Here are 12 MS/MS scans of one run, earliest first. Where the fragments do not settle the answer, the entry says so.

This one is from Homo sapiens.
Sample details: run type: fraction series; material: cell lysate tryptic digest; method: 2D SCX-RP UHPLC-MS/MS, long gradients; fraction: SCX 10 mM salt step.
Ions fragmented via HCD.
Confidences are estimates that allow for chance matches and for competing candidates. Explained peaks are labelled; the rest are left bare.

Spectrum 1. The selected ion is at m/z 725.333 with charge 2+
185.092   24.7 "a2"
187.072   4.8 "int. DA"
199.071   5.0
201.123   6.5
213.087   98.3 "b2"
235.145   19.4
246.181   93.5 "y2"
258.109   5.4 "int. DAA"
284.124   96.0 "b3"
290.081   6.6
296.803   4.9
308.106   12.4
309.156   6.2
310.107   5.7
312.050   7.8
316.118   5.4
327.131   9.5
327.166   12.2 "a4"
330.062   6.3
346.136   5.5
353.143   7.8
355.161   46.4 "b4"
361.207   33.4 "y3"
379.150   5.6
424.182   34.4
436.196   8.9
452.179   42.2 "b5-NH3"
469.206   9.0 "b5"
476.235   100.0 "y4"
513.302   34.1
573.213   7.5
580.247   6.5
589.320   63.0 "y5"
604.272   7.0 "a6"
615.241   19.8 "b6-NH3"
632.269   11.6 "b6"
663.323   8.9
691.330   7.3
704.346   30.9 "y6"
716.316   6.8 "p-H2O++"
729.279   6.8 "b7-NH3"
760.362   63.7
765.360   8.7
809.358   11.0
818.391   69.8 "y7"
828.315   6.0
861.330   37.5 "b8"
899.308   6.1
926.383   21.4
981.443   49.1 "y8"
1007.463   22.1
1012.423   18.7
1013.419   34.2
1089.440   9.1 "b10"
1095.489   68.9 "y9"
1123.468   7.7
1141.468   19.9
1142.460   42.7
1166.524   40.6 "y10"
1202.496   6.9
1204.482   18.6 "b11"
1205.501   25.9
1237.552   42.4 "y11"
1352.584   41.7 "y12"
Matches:
* PDAANYNDIN[Deamidated]DVK (very high, 99%)
Protein's organism: Homo sapiens; Observed mass: 1448.651 Da

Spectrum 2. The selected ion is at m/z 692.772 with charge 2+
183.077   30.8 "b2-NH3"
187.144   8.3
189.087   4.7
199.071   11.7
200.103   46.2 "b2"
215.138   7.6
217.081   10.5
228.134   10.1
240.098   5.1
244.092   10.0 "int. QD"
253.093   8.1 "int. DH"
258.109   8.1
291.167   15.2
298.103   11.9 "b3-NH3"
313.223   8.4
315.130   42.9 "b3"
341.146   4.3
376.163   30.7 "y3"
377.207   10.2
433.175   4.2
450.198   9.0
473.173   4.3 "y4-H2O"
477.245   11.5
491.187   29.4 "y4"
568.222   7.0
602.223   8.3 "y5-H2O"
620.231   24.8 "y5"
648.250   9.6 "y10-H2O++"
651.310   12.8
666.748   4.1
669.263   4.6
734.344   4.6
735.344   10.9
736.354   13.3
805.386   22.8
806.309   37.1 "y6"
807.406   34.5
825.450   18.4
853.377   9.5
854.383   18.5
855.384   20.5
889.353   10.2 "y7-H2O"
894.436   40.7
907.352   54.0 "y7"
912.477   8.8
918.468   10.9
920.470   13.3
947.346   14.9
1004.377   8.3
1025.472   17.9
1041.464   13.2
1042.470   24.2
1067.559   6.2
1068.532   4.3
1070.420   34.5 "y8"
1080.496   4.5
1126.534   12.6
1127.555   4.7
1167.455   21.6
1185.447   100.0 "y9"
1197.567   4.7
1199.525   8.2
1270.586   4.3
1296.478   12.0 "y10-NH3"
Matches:
* AQDYTWEDHGY (very high, 99%)
Protein's organism: Homo sapiens; Observed mass: 1383.529 Da

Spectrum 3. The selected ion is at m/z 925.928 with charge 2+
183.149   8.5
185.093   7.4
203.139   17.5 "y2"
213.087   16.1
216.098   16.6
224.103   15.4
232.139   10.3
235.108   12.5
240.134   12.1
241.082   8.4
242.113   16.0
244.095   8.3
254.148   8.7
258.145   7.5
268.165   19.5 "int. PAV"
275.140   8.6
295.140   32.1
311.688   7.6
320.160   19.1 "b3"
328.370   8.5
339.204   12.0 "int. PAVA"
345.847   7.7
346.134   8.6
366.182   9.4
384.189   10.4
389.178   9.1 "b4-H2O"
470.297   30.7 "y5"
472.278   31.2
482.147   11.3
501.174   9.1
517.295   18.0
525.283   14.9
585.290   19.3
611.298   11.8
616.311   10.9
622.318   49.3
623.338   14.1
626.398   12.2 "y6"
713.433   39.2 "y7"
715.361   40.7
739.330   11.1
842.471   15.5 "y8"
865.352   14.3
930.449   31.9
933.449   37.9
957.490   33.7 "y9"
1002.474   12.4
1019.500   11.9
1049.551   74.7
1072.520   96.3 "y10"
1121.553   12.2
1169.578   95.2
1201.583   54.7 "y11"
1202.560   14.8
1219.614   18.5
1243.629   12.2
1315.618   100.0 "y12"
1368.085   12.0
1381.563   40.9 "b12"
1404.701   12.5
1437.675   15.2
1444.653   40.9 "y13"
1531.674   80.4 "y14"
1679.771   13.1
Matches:
* TAFSENEDDESRPAVAL (very high, 99%)
Protein's organism: Homo sapiens; Observed mass: 1849.841 Da

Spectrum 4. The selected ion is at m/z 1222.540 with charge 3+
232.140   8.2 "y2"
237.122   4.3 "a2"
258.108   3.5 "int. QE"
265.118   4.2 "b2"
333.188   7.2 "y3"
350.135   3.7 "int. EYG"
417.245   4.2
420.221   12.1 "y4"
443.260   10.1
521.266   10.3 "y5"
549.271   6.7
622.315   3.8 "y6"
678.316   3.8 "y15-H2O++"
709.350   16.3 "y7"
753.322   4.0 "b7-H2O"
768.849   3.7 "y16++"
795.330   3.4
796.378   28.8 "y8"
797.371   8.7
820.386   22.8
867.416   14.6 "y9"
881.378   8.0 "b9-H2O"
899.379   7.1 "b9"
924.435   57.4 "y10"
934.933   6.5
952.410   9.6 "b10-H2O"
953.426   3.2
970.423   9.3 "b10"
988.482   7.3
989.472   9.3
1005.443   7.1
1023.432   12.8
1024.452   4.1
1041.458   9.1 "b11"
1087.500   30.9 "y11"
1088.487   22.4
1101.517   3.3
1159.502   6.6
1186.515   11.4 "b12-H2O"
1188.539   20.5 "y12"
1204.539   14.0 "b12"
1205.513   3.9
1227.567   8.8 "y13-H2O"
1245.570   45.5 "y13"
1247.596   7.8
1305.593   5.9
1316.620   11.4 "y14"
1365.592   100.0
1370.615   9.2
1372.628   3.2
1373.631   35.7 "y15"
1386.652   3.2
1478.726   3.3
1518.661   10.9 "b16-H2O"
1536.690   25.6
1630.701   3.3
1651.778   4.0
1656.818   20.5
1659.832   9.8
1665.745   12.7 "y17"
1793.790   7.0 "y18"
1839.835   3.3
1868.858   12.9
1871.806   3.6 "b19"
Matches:
* TYGQGTYGAAAYGTSSYTAQEYGAGTYGASSTTSTGR picked at isotope +1 (high, 90%)
Protein's organism: Homo sapiens; Observed mass: 3664.598 Da (M+1 peak)

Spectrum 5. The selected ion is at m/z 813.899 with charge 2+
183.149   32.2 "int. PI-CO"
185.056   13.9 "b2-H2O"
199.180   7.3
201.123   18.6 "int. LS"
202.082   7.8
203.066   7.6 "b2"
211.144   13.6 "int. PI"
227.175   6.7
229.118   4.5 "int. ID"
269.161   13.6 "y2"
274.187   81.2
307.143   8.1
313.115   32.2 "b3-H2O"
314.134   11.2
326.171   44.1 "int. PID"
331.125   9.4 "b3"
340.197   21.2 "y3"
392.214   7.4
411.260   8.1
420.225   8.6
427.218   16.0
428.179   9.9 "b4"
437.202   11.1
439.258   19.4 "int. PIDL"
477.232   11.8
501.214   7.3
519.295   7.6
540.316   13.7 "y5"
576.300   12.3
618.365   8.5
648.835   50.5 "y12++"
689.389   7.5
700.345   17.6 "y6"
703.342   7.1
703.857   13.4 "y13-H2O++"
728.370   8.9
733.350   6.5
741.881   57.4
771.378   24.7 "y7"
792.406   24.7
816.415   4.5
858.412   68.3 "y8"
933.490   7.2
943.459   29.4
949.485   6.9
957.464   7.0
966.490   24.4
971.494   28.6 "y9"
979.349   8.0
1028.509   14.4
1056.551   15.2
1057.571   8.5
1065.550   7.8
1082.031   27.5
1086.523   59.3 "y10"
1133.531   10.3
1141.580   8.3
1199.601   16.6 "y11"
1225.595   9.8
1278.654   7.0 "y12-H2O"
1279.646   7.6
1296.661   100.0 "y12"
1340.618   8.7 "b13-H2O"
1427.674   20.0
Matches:
* DSQPIDLSAC[Carbamidomethyl]TVALH (very high, 99%)
Protein's organism: Homo sapiens; Observed mass: 1625.783 Da

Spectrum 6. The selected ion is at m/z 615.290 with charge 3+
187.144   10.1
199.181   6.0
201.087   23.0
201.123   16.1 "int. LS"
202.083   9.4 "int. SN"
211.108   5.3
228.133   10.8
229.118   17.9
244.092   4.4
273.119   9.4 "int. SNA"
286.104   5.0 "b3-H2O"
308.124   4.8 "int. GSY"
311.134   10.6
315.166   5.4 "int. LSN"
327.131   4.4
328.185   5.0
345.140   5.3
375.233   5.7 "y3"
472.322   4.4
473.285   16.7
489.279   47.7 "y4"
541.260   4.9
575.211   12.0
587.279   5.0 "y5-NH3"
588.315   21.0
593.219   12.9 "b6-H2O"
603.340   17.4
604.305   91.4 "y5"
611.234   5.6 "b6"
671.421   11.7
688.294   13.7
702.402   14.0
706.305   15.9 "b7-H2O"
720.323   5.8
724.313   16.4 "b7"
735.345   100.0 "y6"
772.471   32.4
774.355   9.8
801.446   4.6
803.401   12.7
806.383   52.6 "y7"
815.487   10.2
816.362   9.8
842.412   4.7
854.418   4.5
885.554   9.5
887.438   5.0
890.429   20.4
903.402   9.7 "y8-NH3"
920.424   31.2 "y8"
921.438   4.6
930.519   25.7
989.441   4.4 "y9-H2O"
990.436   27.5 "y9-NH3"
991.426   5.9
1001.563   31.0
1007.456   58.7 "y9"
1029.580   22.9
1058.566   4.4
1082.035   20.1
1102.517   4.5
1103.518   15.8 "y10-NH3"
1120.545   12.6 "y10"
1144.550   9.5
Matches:
* SSEGSYLLSNAMDNTVR (very high, 99%)
Protein's organism: Homo sapiens; Observed mass: 1842.848 Da

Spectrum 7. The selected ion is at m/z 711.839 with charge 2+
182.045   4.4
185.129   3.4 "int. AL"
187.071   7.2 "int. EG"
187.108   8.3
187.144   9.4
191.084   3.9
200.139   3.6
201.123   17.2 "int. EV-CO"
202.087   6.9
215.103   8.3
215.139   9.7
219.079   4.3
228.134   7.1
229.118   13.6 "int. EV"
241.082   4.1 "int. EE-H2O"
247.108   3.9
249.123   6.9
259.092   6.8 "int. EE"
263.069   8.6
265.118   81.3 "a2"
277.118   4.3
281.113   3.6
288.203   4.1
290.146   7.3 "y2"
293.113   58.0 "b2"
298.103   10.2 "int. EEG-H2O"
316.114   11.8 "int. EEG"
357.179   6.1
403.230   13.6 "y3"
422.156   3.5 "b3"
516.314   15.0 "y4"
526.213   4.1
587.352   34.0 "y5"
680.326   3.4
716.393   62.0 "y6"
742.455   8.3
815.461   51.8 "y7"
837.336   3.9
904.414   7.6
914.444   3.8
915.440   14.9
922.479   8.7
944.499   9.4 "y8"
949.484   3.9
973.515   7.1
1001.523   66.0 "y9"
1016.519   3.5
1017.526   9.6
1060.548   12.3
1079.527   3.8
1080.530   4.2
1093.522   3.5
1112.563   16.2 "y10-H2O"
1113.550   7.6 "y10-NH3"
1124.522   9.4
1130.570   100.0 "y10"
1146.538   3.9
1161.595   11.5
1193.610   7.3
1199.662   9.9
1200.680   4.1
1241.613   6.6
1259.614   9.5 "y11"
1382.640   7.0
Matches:
* YEEGEVEALLDR (very high, 99%)
Protein's organism: Homo sapiens; Observed mass: 1421.663 Da

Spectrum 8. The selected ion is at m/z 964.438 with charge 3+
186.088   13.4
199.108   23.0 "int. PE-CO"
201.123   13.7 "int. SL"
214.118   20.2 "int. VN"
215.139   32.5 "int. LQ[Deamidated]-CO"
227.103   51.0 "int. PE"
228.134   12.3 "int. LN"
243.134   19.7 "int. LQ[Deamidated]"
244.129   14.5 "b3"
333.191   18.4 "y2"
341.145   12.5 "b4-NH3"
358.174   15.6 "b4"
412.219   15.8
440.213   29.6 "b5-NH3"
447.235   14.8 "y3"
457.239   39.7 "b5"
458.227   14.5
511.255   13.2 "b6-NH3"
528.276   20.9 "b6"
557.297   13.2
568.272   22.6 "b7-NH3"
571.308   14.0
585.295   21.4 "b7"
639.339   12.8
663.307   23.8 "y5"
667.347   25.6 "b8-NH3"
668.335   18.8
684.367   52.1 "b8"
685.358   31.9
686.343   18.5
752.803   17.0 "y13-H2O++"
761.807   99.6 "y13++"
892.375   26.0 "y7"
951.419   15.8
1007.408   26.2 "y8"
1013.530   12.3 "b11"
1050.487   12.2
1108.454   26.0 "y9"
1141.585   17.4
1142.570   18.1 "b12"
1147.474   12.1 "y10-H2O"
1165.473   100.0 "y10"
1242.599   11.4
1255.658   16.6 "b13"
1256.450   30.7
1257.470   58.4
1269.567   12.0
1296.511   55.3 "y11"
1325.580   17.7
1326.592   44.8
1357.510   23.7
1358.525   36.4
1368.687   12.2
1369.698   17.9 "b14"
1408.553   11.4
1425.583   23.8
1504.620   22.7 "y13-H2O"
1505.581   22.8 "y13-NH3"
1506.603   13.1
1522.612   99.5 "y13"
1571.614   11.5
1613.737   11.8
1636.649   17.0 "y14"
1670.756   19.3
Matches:
* SGVNVAGVSLQ[Deamidated]ELNPEMGTDNDSENWK (very high, 98%)
Protein's organism: Homo sapiens; Observed mass: 2890.292 Da

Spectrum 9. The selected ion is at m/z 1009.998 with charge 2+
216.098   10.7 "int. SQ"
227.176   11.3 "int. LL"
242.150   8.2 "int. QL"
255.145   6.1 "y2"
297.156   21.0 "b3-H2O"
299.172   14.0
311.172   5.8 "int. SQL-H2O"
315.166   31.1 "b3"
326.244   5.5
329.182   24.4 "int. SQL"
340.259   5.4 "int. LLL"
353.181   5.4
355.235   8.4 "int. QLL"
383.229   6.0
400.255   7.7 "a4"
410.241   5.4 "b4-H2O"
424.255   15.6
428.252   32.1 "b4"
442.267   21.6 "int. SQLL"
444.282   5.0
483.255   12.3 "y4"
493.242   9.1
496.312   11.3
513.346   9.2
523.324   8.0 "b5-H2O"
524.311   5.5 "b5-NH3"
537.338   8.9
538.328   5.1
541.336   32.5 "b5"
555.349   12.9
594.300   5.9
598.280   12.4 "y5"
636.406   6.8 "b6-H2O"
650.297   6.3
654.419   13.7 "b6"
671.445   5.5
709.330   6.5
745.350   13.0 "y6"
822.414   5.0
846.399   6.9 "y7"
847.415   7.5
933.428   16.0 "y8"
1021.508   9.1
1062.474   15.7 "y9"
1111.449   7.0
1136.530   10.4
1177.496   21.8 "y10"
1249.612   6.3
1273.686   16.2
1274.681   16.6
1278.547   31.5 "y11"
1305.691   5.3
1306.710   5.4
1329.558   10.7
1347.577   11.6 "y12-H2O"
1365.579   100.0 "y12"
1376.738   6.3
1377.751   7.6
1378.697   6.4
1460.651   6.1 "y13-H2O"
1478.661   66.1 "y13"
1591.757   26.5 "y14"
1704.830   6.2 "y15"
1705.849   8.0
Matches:
* VSQLLLSTDESTFDDIVH (very high, 99%)
Protein's organism: Homo sapiens; Observed mass: 2017.981 Da

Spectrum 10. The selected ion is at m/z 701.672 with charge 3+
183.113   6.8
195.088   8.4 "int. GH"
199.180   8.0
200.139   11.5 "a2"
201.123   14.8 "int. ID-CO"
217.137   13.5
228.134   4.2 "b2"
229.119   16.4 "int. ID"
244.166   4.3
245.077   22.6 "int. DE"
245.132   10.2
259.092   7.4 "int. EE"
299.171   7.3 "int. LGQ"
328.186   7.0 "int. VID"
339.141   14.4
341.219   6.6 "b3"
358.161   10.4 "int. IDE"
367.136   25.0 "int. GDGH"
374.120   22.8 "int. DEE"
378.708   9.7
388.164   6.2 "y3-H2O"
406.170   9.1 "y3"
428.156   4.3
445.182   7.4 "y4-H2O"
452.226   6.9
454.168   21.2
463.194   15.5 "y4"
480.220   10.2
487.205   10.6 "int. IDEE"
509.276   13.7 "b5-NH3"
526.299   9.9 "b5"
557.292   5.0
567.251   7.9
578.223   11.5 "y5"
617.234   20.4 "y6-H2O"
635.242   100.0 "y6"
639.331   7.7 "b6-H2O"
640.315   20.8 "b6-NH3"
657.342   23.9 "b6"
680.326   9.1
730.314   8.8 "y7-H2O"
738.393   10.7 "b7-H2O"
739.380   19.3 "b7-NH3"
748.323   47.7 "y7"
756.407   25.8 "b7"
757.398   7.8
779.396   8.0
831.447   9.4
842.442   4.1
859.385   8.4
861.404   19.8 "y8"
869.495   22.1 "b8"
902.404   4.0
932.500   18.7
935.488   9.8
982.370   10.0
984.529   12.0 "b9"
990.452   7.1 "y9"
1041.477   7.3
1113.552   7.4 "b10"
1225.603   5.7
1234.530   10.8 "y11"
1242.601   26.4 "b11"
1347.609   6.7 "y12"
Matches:
* QVLGQMVIDEELLGDGHSY (very high, 99%)
Protein's organism: Homo sapiens; Observed mass: 2101.994 Da

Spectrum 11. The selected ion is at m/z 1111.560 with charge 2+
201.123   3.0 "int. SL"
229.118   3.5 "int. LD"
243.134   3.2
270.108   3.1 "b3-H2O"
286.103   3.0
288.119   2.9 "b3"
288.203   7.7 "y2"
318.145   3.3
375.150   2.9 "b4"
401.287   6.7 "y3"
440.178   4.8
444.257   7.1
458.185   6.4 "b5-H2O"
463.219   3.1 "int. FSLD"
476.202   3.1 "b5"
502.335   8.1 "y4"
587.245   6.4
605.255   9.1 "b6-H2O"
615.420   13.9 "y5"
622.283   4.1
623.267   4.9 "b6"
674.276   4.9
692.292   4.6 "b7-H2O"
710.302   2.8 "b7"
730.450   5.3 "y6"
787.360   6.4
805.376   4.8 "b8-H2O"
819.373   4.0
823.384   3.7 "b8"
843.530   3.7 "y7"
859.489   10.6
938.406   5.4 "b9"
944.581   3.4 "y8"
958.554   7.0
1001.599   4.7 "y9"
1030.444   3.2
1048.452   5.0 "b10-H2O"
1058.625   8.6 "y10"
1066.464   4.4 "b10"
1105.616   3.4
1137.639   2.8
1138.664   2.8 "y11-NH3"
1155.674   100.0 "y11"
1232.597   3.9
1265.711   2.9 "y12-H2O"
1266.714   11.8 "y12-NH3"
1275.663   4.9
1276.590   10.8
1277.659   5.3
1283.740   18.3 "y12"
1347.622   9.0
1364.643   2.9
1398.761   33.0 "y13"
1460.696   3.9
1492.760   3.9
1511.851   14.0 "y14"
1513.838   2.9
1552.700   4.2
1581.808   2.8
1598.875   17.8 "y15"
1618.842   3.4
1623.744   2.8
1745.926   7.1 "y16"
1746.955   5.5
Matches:
* ATDSTFSLDQPGGTLDLTLIR picked at isotope +1 (high, 90%)
Protein's organism: Homo sapiens; Observed mass: 2221.105 Da (M+1 peak)

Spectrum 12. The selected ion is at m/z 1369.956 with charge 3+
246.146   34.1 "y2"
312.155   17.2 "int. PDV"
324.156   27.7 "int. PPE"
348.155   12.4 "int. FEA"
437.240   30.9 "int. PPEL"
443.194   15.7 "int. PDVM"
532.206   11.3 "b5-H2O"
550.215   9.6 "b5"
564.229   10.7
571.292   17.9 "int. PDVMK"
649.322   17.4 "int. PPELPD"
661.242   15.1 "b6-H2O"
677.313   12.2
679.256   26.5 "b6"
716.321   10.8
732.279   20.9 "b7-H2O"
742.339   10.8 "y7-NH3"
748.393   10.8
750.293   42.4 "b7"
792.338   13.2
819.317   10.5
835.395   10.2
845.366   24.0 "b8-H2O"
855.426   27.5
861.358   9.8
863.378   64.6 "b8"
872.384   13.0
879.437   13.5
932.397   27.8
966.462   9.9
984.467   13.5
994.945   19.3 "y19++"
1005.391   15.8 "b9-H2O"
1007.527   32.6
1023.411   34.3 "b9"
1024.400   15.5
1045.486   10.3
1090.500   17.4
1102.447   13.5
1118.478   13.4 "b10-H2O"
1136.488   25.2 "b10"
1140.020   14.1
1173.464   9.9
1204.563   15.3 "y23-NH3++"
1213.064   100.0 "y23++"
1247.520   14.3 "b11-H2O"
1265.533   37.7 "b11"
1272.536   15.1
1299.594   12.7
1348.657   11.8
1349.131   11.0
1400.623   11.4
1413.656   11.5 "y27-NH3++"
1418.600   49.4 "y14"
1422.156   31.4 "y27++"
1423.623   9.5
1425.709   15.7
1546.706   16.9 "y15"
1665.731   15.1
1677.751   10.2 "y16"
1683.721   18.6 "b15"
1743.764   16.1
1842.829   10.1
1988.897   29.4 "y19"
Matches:
* ADDTFEALC[Carbamidomethyl]IEPFSSPPELPDVMKPQ[Deamidated]DSGSSANEQAVQ (very low, 35%)
* ADDTFEALC[Carbamidomethyl]IEPFSSPPELPDVMKPQDSGSSAN[Deamidated]EQAVQ (very low, 30%)
* ADDTFEALC[Carbamidomethyl]IEPFSSPPELPDVMKPQDSGSSANEQ[Deamidated]AVQ (very low, 20%)
Protein's organism: Homo sapiens; Observed mass: 4106.846 Da